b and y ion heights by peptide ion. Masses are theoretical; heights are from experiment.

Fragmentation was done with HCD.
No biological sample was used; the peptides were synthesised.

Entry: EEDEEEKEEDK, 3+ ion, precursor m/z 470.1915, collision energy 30
147.11 ... 24% y1
259.09 ... 12% b2
262.14 ... 32% y2
324.66 ... 9% y5²⁺
374.12 ... 9% b3
389.18 ... 9% y6²⁺
391.18 ... 10% y3
453.71 ... 19% y7²⁺
518.23 ... 24% y8²⁺
520.22 ... 20% y4
575.74 ... 100% y9²⁺
640.26 ... 5% y10²⁺
648.32 ... 15% y5
777.36 ... 13% y6
889.34 ... 4% b7
906.41 ... 9% y7

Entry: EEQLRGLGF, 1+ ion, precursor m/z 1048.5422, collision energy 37
166.09 ... 8% y1
223.11 ... 10% y2
259.09 ... 23% b2
387.15 ... 100% b3
500.24 ... 6% b4
549.31 ... 15% y5
656.34 ... 46% b5
662.40 ... 12% y6
713.36 ... 10% b6
790.46 ... 38% y7
826.44 ... 6% b7
883.46 ... 25% b8
919.50 ... 28% y8

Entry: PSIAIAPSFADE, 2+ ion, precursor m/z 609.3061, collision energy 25
148.06 ... 33% y1
185.09 ... 5% b2
263.09 ... 58% y2
298.18 ... 12% b3
334.12 ... 12% y3
369.21 ... 66% b4
481.19 ... 9% y4
482.30 ... 59% b5
553.33 ... 55% b6
568.22 ... 3% y5
650.39 ... 4% b7
665.28 ... 100% y6
736.31 ... 83% y7
737.42 ... 7% b8
849.40 ... 1% y8
884.49 ... 12% b9
955.52 ... 15% b10
1070.55 ... 11% b11

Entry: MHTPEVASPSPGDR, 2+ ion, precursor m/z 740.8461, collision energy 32
175.12 ... 8% y1
269.11 ... 85% b2
370.15 ... 41% b3
427.20 ... 3% b8²⁺
444.22 ... 4% y4
531.25 ... 1% y5
556.27 ... 3% y11²⁺
596.25 ... 1% b5
606.80 ... 3% y12²⁺
628.30 ... 10% y6
675.33 ... 3% y13²⁺
695.32 ... 1% b6
715.34 ... 9% y7
766.36 ... 1% b7
786.37 ... 13% y8
885.44 ... 9% y9
1014.49 ... 4% y10
1111.54 ... 100% y11
1212.59 ... 26% y12
1349.64 ... 1% y13

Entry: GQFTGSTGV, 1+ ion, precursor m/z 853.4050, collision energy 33
118.09 ... 3% y1
175.11 ... 10% y2
186.09 ... 100% b2
276.16 ... 22% y3
333.16 ... 33% b3
363.19 ... 6% y4
420.21 ... 5% y5
434.20 ... 17% b4
491.22 ... 10% b5
521.26 ... 15% y6
578.26 ... 7% b6
668.33 ... 5% y7
679.30 ... 3% b7
736.33 ... 1% b8

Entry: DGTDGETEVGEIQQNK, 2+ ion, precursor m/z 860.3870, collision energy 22
147.11 ... 5% y1
173.06 ... 1% b2
261.16 ... 16% y2
274.10 ... 5% b3
389.13 ... 12% b4
389.21 ... 16% y3
446.15 ... 4% b5
517.27 ... 37% y4
575.19 ... 22% b6
630.36 ... 21% y5
666.33 ... 3% y12²⁺
676.24 ... 13% b7
723.84 ... 8% y13²⁺
759.40 ... 11% y6
774.36 ... 6% y14²⁺
802.87 ... 3% y15²⁺
805.28 ... 24% b8
816.42 ... 100% y7
904.35 ... 45% b9
915.49 ... 44% y8
961.37 ... 6% b10
1044.53 ... 25% y9
1090.42 ... 14% b11
1145.58 ... 43% y10
1203.50 ... 18% b12
1274.62 ... 5% y11
1331.64 ... 19% y12
1446.67 ... 4% y13
1459.62 ... 7% b14
1573.66 ... 3% b15

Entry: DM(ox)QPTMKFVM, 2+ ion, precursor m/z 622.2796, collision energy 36
150.06 ... 100% y1
249.13 ... 27% y2
263.07 ... 94% b2
391.13 ... 35% b3
424.69 ... 3% b7²⁺
427.22 ... 4% y7²⁺
491.25 ... 2% y8²⁺
498.22 ... 2% b8²⁺
524.29 ... 18% y4
547.75 ... 2% b9²⁺
589.23 ... 5% b5
655.33 ... 6% y5
720.27 ... 12% b6
756.38 ... 3% y6
848.36 ... 6% b7
853.43 ... 25% y7
995.43 ... 18% b8
1094.50 ... 4% b9

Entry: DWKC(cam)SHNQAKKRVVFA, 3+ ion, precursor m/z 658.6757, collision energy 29
237.12 ... 11% y2
302.11 ... 13% b2
464.69 ... 5% b7²⁺
528.72 ... 5% b8²⁺
564.24 ... 3% b9²⁺
580.85 ... 12% y10²⁺
590.24 ... 5% b4
591.36 ... 14% y5
649.38 ... 17% y11²⁺
692.89 ... 30% y12²⁺
719.46 ... 8% y6
772.91 ... 100% y13²⁺
814.33 ... 3% b6
836.96 ... 69% y14²⁺
847.55 ... 12% y7
869.45 ... 3% b14²⁺
918.59 ... 9% y8
1046.65 ... 5% y9
1160.69 ... 3% y10